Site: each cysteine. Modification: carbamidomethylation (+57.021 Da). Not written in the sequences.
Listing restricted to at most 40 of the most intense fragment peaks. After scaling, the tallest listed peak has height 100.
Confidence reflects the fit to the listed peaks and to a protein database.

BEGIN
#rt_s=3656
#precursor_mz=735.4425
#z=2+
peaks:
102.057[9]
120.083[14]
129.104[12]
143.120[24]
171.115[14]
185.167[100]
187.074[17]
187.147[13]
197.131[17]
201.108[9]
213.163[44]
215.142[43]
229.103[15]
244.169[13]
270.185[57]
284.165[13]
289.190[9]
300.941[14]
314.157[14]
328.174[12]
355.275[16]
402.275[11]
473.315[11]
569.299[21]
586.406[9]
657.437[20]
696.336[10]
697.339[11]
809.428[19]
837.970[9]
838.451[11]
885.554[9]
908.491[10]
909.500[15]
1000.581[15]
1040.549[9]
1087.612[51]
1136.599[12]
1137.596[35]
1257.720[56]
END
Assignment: IVGLSDDIALALAAK, 0.99
PTMs: none; Precursor mass error: +13.8 ppm; Explained intensity: 53%; Bond coverage: 9 of 14; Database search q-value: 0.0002; Protein: DNA translocase FtsK (RAK27_06535, A0AAW9JNW0); Taxon: Carnobacterium maltaromaticum
Assigned peaks:
a2 185.167
b3 270.185
y13 1257.720
y11 1087.612
b2 213.163
GL-CO internal 143.120
y7 657.437
y10 1000.581
GL internal 171.115
y1-H2O 129.104
y4 402.275
y5 473.315
y9 885.554
y3 289.190

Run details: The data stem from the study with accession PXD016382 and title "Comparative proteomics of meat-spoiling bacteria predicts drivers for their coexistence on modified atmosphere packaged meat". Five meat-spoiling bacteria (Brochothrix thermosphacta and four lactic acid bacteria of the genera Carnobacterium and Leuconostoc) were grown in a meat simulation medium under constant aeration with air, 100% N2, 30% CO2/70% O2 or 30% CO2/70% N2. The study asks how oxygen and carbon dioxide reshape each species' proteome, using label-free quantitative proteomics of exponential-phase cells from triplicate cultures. Sample details: material: bacterial cells; medium: meat simulation medium; time: exponential growth phase. Peptides were generated by digestion with trypsin. The peptide ions were fragmented by HCD; the mass spectrometer was Q Exactive HF-X.